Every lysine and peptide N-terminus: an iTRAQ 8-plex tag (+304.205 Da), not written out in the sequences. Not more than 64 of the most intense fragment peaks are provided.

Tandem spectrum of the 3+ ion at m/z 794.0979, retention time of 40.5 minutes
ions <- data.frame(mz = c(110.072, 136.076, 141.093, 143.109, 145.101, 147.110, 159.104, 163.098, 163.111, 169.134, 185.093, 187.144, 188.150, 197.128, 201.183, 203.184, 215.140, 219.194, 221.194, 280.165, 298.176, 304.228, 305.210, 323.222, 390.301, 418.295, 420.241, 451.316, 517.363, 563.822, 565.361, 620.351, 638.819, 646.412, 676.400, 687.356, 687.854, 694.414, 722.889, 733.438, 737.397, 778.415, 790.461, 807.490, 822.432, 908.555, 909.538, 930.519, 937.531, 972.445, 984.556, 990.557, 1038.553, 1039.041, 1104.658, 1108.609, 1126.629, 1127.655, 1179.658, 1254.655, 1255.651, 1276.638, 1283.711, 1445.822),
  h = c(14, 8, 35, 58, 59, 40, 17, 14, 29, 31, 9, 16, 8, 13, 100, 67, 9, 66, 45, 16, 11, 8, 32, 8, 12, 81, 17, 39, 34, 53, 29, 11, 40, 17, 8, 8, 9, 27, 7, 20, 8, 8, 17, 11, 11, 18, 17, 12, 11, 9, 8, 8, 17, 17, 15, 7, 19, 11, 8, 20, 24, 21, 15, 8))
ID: not identified

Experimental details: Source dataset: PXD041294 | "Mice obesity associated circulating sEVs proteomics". Experimental condition: organism: Mus musculus; strain: C57BL/6; material: circulating small extracellular vesicles from blood; extract: ultracentrifugation-purified small extracellular vesicles, tryptic peptides; diet: control diet and high fat diet samples mixed (iTRAQ). Enzyme: trypsin. The peptides were measured on Q Exactive.